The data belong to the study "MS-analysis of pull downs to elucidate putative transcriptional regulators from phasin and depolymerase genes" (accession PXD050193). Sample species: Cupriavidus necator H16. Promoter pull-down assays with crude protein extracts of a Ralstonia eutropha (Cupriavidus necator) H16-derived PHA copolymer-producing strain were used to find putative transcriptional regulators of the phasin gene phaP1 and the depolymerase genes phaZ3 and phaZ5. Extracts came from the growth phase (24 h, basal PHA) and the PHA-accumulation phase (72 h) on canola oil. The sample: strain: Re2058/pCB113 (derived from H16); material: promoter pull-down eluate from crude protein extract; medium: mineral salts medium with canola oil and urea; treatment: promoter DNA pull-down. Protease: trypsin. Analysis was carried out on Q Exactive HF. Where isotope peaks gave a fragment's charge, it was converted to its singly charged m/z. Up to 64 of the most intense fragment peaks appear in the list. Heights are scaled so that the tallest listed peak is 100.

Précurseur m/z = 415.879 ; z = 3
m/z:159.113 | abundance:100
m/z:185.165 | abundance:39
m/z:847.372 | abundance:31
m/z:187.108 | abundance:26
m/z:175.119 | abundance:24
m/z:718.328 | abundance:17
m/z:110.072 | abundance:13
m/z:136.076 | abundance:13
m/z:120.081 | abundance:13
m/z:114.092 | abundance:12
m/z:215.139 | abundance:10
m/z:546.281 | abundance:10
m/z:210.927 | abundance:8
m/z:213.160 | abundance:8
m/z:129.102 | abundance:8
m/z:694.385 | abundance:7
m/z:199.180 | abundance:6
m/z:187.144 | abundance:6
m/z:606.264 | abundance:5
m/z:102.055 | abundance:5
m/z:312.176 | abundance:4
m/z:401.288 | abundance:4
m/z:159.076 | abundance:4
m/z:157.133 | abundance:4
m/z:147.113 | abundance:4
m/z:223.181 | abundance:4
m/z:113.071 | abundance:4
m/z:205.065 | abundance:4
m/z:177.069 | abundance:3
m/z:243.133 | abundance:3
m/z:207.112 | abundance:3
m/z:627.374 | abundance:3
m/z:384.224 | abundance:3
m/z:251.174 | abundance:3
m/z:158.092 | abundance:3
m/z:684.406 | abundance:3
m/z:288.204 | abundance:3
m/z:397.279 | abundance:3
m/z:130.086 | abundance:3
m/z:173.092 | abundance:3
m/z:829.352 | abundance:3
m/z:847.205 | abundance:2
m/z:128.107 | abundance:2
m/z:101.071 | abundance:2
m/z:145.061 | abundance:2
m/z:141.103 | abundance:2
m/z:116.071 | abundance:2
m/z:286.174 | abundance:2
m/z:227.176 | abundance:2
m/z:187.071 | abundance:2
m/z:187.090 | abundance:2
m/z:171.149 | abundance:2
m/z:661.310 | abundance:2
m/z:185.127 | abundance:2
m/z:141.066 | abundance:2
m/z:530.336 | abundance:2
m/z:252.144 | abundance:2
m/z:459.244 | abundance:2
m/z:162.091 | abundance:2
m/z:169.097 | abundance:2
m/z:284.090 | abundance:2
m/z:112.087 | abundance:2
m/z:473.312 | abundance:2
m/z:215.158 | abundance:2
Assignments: 175.119 y1, 312.176 y2, 459.244 y3, 546.281 y4, 661.310 y5, 718.328 y6, 847.372 y7, 187.108 b2, 286.174 b3, 158.092 y1-NH3, 829.352 y7-H2O, 169.097 b2-H2O, 159.113 a2, 159.076 int. EG-CO, 185.165 int. VI-CO, 187.071 int. EG, 213.160 int. VI, 215.139 int. IE-CO, 243.133 int. IE, 102.055 imm. E, 110.072 imm. H, 112.087 imm. R-NH3, 120.081 imm. F
Top hit: SVVIEGDSFHR - high
PTMs: none; Monoisotopic mass: 1244.6149 Da; Backbone bonds with an ion: 9 of 10; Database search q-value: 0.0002; Taxon: Cupriavidus necator